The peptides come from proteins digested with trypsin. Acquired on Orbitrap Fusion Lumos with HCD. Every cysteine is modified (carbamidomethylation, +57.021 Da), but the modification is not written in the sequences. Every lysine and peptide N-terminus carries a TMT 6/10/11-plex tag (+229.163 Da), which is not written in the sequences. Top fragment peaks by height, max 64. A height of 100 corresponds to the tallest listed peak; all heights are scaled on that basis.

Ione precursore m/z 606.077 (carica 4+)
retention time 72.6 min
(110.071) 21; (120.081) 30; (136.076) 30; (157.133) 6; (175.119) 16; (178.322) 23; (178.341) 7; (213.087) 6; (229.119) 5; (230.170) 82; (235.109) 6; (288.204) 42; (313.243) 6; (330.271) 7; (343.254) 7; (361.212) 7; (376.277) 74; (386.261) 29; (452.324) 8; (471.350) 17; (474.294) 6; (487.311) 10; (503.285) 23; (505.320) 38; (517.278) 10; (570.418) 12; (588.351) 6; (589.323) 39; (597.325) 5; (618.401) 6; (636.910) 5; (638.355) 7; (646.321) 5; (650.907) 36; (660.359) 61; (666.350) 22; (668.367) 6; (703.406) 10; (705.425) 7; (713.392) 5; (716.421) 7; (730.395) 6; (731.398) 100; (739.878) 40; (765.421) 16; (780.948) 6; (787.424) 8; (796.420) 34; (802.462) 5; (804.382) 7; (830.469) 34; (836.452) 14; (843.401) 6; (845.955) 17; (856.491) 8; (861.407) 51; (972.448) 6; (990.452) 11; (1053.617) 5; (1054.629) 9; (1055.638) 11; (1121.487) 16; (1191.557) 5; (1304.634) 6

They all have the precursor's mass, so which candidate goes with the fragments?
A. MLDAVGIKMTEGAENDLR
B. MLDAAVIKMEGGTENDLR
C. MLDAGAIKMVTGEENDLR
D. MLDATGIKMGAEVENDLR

B (MLDAAVIKMEGGTENDLR).

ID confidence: near certain, 99%
What each peak is: {"y1": 175.12, "internal LD": 229.12, "cleaved tag": 230.17, "y2": 288.20, "b1": 361.21, "internal IK": 471.35, "b2": 474.29, "y4": 517.28, "internal VIK": 570.42, "b3": 589.32, "y5": 646.32, "b8(2+)": 650.91, "b4": 660.36, "a5": 703.41, "b5-H2O": 713.39, "b9(2+)": 716.42, "b5": 731.40, "y11(2+)": 739.88, "b10(2+)": 780.95, "y12(2+)": 796.42, "y7": 804.38, "b6": 830.47, "y8-H2O": 843.40, "y13(2+)": 845.96, "y8": 861.41, "y9-H2O": 972.45, "y9": 990.45, "y10": 1121.49}